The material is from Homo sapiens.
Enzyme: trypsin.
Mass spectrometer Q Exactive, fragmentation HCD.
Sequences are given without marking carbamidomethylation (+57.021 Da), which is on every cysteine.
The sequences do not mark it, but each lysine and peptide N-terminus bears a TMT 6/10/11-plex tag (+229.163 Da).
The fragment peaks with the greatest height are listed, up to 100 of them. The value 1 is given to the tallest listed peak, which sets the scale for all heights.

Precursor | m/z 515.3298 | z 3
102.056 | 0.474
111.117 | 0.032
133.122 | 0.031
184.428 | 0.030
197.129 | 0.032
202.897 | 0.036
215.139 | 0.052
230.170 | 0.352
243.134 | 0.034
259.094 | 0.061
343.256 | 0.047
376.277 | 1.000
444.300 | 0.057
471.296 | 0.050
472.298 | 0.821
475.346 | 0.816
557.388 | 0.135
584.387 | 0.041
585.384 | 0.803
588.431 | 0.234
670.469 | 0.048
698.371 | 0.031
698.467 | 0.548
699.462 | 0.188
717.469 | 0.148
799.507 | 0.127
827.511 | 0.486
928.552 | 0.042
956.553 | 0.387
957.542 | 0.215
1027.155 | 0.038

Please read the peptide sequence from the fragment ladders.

Precursor m/z 515.3298 at 3+ works out to 1542.968 Da neutral mass.

Here is the y series, read from the C-terminus and starting from water plus a proton (19.018):
y1 376.277: +357.259 = K(+229.16)
y2 475.346: +99.069 = V
y3 588.431: +113.085 = L/I
y4 717.469: +129.038 = E
The last y ion falls 826.51 short of MH+, which corresponds to a gap that this step does not resolve

b ions: N-terminus first, starting mass one proton (1.007):
b1 343.256: +342.249 = L/I with the terminal +229.16
b2 472.298: +129.042 = E
b3 585.384: +113.086 = L/I
b4 698.467: +113.083 = L/I
b5 827.511: +129.044 = E
b6 956.553: +129.042 = E
What is left from the last b ion to MH+ less water: 569.41 = a gap that this step does not resolve

Sequence matched: LEILEELVK (theoretical mass 1542.964 Da). Caveat: nothing in these steps tells L from I.

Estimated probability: 99%
Peak annotations:
m/z 102.056: imm. E
m/z 215.139: int(EI-CO)
m/z 230.170: cleaved tag
m/z 243.134: int(EI)
m/z 259.094: int(EE)
m/z 343.256: b1
m/z 376.277: y1
m/z 444.300: a2
m/z 471.296: y6-H2O++
m/z 472.298: b2
m/z 475.346: y2
m/z 557.388: a3
m/z 585.384: b3
m/z 588.431: y3
m/z 670.469: a4
m/z 698.467: b4
m/z 699.462: y4-H2O
m/z 717.469: y4
m/z 827.511: b5
m/z 956.553: b6